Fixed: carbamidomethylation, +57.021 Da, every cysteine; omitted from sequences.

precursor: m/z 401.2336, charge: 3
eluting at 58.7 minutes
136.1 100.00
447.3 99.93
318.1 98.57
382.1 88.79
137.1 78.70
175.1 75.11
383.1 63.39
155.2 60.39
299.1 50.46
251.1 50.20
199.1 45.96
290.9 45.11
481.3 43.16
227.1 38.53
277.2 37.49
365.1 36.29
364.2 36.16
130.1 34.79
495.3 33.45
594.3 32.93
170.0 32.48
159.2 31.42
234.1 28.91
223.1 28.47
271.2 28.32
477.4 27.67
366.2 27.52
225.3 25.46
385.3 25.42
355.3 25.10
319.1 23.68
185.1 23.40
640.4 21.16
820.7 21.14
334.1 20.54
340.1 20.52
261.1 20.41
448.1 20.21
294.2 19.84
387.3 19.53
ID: MIHILLYYK(+8) - confident, 99%
Mods: a heavy SILAC label on K9
Precursor error: -2.5 ppm
Bond coverage: 6 of 8
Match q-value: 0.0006
Protein's organism: Homo sapiens
Residues whose order the peaks leave open: M1-H3
Annotation: [(136.1, "Imm-Y"), (318.1, "y2"), (382.1, "b3"), (155.2, "y1"), (481.3, "y3"), (227.1, "b2-H2O"), (364.2, "b3-H2O"), (495.3, "b4"), (594.3, "y4")]

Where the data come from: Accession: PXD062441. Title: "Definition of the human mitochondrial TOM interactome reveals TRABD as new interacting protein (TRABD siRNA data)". Taxonomy: Homo sapiens. The study maps the human mitochondrial TOM complex interactome and identifies TRABD as a new interactor. In this dataset, HEK293 cells were treated with TRABD siRNA or non-targeting siRNA, SILAC labelled, and lysates were mixed to measure the effect of TRABD knockdown on the cellular proteome, in four biological replicates with a label switch. The protease here was trypsin. Measured on Orbitrap Ascend (HCD). Fragments were measured at unit resolution, so match them within 0.5 m/z.